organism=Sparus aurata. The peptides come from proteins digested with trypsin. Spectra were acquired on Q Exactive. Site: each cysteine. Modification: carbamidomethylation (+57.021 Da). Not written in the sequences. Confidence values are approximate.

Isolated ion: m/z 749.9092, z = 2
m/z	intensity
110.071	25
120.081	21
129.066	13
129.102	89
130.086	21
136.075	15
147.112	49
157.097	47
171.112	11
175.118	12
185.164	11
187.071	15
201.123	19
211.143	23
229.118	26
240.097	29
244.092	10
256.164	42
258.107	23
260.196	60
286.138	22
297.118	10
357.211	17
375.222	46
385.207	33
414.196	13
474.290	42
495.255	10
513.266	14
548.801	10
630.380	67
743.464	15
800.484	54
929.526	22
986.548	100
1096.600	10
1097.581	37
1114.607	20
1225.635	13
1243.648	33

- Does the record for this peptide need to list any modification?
  No modification to report.

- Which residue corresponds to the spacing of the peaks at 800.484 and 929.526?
  The gap equals 129.042 and corresponds to glutamate (E), which has a residue mass of 129.043.

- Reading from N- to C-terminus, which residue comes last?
  Residue: lysine (K).

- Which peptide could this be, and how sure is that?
  VGVEQGEGLGVVDLK [secure, 99%]

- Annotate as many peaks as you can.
  147.11	y1
260.20	y2
375.22	y3
474.29	y4
630.38	y6
743.46	y7
800.48	y8
929.53	y9
986.55	y10
1114.61	y11
1243.65	y12
157.10	b2
256.16	b3
385.21	b4
513.27	b5
130.09	y1-NH3
357.21	y3-H2O
1096.60	y11-H2O
1097.58	y11-NH3
548.80	y11-H2O^2
1225.64	y12-H2O
495.26	b5-H2O
129.10	a2
171.11	GL internal
187.07	GE internal
201.12	VE-CO internal
229.12	VE internal
240.10	EQ-H2O internal
244.09	GEG internal
258.11	EQ internal
286.14	GVE internal
414.20	GVEQ internal